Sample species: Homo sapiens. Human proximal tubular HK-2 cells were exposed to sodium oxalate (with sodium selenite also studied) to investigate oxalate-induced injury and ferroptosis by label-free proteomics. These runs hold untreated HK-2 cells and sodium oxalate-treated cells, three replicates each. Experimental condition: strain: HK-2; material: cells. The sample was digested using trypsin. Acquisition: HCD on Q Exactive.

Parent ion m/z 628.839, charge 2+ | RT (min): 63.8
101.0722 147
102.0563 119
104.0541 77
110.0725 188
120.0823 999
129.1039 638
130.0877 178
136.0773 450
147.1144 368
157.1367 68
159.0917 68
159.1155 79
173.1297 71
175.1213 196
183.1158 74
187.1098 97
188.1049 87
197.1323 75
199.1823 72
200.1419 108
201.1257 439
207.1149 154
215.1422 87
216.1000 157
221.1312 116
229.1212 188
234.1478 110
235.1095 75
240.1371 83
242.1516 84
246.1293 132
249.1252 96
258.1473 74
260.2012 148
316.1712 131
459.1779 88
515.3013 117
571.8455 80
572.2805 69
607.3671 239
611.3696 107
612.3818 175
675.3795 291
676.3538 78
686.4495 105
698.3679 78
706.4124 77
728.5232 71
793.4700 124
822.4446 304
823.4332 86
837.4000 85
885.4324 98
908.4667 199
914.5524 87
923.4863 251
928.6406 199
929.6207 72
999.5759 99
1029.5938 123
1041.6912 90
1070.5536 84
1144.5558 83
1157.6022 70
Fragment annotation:
120.0823: imm F
129.1039: y1-H2O
130.0877: y1-NH3
147.1144: y1
159.1155: a2
187.1098: b2
234.1478: y2
316.1712: b3-H2O
675.3795: y7
822.4446: y8
923.4863: y9
1070.5536: y10
1157.6022: y11
Possible identities:
* VSFTFGADVVSK (confidence 99%)
Mods: none
Elemental formula: C58H89N13O18
Cleavages seen: 7 of 11
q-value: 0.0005
From protein: Serine/threonine-protein phosphatase PP1-beta catalytic subunit (PPP1CB, P62140)
Taxon: Homo sapiens
Peptide ends: one end was not made by the enzyme